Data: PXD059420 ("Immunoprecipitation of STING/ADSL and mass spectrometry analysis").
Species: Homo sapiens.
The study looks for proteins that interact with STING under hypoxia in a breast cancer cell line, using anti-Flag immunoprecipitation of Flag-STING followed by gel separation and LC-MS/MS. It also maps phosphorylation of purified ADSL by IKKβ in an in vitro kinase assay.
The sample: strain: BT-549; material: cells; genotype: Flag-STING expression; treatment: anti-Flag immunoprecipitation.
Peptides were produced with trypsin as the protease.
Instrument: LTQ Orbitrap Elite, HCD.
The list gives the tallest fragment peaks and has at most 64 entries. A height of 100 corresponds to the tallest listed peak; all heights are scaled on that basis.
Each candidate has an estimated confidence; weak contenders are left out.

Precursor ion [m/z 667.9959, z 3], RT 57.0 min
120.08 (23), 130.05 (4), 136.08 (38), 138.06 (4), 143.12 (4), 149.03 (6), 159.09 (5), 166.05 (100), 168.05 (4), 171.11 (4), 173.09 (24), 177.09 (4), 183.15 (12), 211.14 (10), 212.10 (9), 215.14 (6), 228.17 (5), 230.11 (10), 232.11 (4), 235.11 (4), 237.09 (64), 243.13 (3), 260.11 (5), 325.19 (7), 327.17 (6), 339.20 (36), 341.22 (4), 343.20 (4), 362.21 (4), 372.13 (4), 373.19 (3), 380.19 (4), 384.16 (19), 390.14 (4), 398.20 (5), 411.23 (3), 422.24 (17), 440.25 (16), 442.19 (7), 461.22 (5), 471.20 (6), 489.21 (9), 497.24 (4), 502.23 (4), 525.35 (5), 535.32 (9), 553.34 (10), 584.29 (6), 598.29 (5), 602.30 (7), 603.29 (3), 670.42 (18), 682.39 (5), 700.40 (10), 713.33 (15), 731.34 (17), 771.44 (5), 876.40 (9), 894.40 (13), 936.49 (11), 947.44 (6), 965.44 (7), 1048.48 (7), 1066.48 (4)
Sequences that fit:
* AGTC[Carbamidomethyl]VLEYATPLQTLFAM[Oxidation] 99%
Modified residues: carbamidomethylation on C4 and oxidation on M18
Formula: C89H140N20O28S2
Mass error: +3.6 ppm
Share of listed intensity explained: 81%
Backbone bonds with an ion: 13 of 17
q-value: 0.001
Protein's organism: Homo sapiens
Neutral mass: 2000.966 Da
Order taken from the database: A1-T3, P11-Q13
Interpreted peaks: 166.05 y1; 237.09 y2; 384.16 y3; 497.24 y4; 598.29 y5; 936.49 y8; 230.11 b3; 390.14 b4; 489.21 b5; 602.30 b6; 731.34 b7; 894.40 b8; 965.44 b9; 1066.48 b10; 173.09 y2-CH4SO; 212.10 b3-H2O; 372.13 b4-H2O; 471.20 b5-H2O; 584.29 b6-H2O; 713.33 b7-H2O; 876.40 b8-H2O; 947.44 b9-H2O; 1048.48 b10-H2O; 461.22 a5; 183.15 PL-CO internal; 211.14 PL internal; 215.14 TL internal; 232.11 C[Carbamidomethyl]V-CO internal; 235.11 YA internal; 243.13 LE internal; 260.11 C[Carbamidomethyl]V internal; 325.19 LQT-H2O internal; 339.20 PLQ internal; 343.20 LQT internal; 362.21 TLF internal; 373.19 C[Carbamidomethyl]VL internal; 440.25 TPLQ internal; 502.23 C[Carbamidomethyl]VLE internal; 553.34 PLQTL internal; 700.40 PLQTLF internal; 120.08 immonium F; 136.08 immonium Y